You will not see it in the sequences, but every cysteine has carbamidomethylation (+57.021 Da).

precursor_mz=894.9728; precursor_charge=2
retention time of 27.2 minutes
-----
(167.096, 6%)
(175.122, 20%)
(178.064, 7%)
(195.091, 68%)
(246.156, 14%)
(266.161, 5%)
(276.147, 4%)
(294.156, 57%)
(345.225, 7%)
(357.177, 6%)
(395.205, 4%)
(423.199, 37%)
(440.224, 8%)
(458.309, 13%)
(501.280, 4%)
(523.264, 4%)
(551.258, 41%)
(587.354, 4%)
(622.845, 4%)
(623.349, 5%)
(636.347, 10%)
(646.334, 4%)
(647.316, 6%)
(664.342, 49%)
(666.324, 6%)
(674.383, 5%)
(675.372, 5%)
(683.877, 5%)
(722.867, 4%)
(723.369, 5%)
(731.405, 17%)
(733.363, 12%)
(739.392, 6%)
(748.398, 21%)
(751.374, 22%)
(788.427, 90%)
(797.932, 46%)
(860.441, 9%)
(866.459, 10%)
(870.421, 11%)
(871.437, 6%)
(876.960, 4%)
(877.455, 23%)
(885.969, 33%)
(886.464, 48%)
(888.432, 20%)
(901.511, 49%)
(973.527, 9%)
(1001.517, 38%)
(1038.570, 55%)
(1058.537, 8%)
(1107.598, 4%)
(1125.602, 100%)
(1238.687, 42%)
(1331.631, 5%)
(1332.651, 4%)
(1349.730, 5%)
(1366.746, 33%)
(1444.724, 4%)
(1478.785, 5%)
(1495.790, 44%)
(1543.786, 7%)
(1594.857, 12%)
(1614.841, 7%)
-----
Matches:
1. GHVEQLSHLGGSELVAR [99%]
Theoretical neutral mass: 1787.9278 Da | Bond coverage: 16 of 16 | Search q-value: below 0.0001 | Protein: Imidazolonepropionase (hutI, Q7N291) | Position in protein: 244-260 | Organism: Photorhabdus laumondii | Precursor neutral mass: 1787.931 Da | Residues the ladder does not order: none
Fragment annotation: y1 175.122 | y2 246.156 | y3 345.225 | y4 458.309 | y5 587.354 | y6 674.383 | y7 731.405 | y8 788.427 | y9 901.511 | y10 1038.570 | y11 1125.602 | y12 1238.687 | y13 1366.746 | y13²⁺ 683.877 | y14 1495.790 | y14²⁺ 748.398 | y15 1594.857 | y15²⁺ 797.932 | y16²⁺ 866.459 | b3 294.156 | b4 423.199 | b5 551.258 | b6 664.342 | b7 751.374 | b8 888.432 | b9 1001.517 | b10 1058.537 | b13 1331.631 | b13²⁺ 666.324 | b14 1444.724 | b14²⁺ 722.867 | b15 1543.786 | y11-H2O 1107.598 | y13-NH3 1349.730 | y14-H2O²⁺ 739.392 | b3-H2O 276.147 | b6-H2O 646.334 | b6-NH3 647.316 | b7-H2O 733.363 | b8-H2O 870.421 | a2 167.096 | a3 266.161 | a4 395.205 | a5 523.264 | a6 636.347 | a7 723.369 | a8 860.441 | a9 973.527 | precursor-H2O²⁺ 885.969 | precursor-NH3²⁺ 886.464 | int. VEQ 357.177 | b8-H2O 13C 871.437 | b13 13C 1332.651

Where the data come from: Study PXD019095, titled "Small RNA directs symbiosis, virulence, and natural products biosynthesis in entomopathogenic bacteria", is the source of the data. This one is from Photorhabdus laumondii. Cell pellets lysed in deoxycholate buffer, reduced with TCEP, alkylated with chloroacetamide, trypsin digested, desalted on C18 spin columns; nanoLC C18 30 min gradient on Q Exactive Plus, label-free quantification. The peptides result from digestion with trypsin.